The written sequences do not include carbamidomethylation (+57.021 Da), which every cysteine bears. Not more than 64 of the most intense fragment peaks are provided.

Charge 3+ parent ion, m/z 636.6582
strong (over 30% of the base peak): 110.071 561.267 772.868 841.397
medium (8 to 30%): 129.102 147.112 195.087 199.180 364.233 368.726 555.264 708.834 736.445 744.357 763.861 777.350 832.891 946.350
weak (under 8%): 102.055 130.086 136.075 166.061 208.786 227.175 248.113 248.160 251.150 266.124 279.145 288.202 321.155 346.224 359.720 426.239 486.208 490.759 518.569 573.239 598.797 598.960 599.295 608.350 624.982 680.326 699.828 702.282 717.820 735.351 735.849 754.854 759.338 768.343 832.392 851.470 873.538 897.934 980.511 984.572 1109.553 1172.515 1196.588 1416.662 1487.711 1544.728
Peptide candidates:
1. IIHGAGYSEEDKRGFTK | 0.99
PTMs: none | Elemental formula: C84H130N24O27 | Explained intensity: 86% | Bond coverage: 14 of 16 | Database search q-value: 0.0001 | Residues whose order the peaks leave open: R13-F15
Interpreted peaks:
102.055 imm(E)
110.071 imm(H)
129.102 y1-H2O
130.086 y1-NH3
136.075 imm(Y)
147.112 y1
195.087 HG internal
199.180 a2
227.175 b2
248.160 y2
251.150 IH internal
266.124 HGA internal
346.224 b3-H2O
359.720 y6-H2O 2+
364.233 b3
368.726 y6 2+
426.239 y7 2+
490.759 y8 2+
561.267 y15 3+
598.797 y10 2+
598.960 y16 3+
599.295 y16 3+ iso1
608.350 y5
680.326 y11 2+
699.828 y12-H2O 2+
708.834 y12 2+
735.351 y13-H2O 2+
735.849 y13-NH3 2+
736.445 y6
744.357 y13 2+
763.861 y14-H2O 2+
772.868 y14 2+
832.392 y15-H2O 2+
832.891 y15-NH3 2+
841.397 y15 2+
851.470 y7
897.934 y16 2+
980.511 y8
1109.553 y9
1172.515 b11
1196.588 y10
1416.662 y12
1487.711 y13
1544.728 y14

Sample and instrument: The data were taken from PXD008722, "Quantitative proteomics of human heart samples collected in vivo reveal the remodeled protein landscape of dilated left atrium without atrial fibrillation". The sample comes from Homo sapiens. Sample conditions: material: right atrium biopsy; clinical group: mitral valve regurgitation; fraction: 12. The peptides result from digestion with trypsin. MS/MS on Q Exactive, fragmentation by HCD.